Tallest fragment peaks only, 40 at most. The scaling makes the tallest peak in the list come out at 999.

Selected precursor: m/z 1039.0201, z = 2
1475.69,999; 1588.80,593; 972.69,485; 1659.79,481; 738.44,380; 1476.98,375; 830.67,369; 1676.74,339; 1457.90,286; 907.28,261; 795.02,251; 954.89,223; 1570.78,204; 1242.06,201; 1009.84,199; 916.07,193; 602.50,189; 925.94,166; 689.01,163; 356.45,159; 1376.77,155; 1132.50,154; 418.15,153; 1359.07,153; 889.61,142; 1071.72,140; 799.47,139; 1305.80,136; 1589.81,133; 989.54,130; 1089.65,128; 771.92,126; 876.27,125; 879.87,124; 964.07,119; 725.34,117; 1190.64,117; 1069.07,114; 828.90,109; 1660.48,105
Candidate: DLGGTSTTQEVTDAVIAK(+43.01)LD
Estimated probability: 40%
Lower-ranked matches: anything else (prob. 60%)
Measured neutral mass: 2076.026 Da
Identified fragments:
  418.15 y3
  602.50 y5
  1089.65 b11
  1190.64 b12
  1305.80 b13
  1376.77 b14
  1475.69 b15
  1588.80 b16
  1659.79 b17
  1570.78 b16-H2O
  916.07 b18²⁺ or y18-H2O²⁺
  972.69 b19²⁺ or y19-H2O²⁺
  1589.81 b16 isotope

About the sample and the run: Organisms in this study: Triticum aestivum and [Pennisetum] glaucum subsp. monodii. Comparative physiological and proteomic study of drought stress responses in drought-tolerant and susceptible genotypes of pearl millet (843-22B, ICTP8203) and wheat (White Fife, TRI 5630). Roots, leaves and seeds were collected from well-watered control and drought-stressed plants with four biological replicates per condition to define stay-green and senescence proteome signatures. SDS/phenol protein extraction, SDS-PAGE pre-fractionation, in-gel trypsin digestion; 1 µg peptides on EASY-Spray C18 50 cm column, 90 min gradient, nESI-MS/MS on LTQ Orbitrap Elite, top-20 CID data-dependent acquisition; NSAF label-free quantification. The protease used was trypsin. MS2 spectra: CID, acquired on LTQ Orbitrap Elite. Expect fragment mass errors of up to 0.5 m/z.